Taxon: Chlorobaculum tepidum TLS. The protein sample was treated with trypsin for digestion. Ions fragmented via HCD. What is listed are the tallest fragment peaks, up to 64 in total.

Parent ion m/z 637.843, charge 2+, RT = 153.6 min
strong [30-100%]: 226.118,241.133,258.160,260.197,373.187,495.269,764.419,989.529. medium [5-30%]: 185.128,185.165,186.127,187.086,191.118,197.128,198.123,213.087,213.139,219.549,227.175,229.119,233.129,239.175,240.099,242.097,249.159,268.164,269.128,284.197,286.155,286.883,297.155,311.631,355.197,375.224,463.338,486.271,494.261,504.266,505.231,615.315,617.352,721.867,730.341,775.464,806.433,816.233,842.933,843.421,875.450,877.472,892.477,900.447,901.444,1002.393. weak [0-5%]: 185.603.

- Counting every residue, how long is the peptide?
  The peptide has 10 residues.

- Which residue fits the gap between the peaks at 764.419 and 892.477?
  The gap equals 128.058 and corresponds to glutamine (Q), which has a residue mass of 128.059.

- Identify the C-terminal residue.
  It is lysine (K).

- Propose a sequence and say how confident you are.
  WVPQFIEDLK
Conf.: very high
Other possibilities: none

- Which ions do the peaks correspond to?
  197.128 [internal VP]; 198.123 [internal PQ-CO]; 226.118 [internal PQ]; 229.119 [internal DL]; 258.160 [a2]; 260.197 [y2]; 286.155 [b2]; 373.187 [internal PQF]; 375.224 [y3]; 486.271 [internal PQFI]; 495.269 [y8(2+)]; 504.266 [y4]; 505.231 [internal FIED]; 615.315 [internal PQFIE]; 617.352 [y5]; 730.341 [internal PQFIED]; 764.419 [y6]; 875.450 [y7-NH3]; 892.477 [y7]; 989.529 [y8]

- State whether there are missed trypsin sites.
  None.

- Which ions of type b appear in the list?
  b2.

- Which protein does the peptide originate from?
  Cytoplasmic chaperone TorD family protein (CT0493, Q8KF39), residues 152 to 161.